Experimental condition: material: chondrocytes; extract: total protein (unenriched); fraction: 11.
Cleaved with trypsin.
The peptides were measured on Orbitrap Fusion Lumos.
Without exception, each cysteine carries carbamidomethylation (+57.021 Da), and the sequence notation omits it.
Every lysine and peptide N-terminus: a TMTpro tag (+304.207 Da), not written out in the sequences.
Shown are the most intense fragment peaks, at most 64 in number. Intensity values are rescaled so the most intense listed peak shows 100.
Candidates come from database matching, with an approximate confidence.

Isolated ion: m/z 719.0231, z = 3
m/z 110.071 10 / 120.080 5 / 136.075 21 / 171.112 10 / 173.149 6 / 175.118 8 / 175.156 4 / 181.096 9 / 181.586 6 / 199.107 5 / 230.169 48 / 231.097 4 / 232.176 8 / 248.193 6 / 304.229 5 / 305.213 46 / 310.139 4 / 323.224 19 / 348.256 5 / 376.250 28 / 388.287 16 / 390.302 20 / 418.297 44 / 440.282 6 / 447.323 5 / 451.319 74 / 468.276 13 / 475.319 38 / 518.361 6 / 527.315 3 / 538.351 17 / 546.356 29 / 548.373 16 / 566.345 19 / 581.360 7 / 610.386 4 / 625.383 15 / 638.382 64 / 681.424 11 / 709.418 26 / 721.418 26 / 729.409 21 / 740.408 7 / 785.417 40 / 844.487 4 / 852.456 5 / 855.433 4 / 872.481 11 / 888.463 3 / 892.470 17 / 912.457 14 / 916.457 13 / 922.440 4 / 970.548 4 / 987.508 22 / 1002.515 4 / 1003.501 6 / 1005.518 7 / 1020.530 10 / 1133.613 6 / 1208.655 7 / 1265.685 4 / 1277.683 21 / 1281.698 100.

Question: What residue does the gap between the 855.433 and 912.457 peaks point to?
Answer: Observed 57.024, residue mass 57.021, matched to glycine (G).

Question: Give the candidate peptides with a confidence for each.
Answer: AVYM[Oxidation]MPTEGDDSSK
Conf.: very high

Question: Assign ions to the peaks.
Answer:
  136.08 immonium Y
  305.21 tag ion
  348.26 a1
  376.25 b1
  447.32 a2
  451.32 y1
  475.32 b2
  538.35 y2
  610.39 a3
  625.38 y3
  638.38 b3
  721.42 b4-CH4SO
  740.41 y4
  785.42 b4
  852.46 b5-CH4SO
  855.43 y5
  888.46 a5
  912.46 y6
  916.46 b5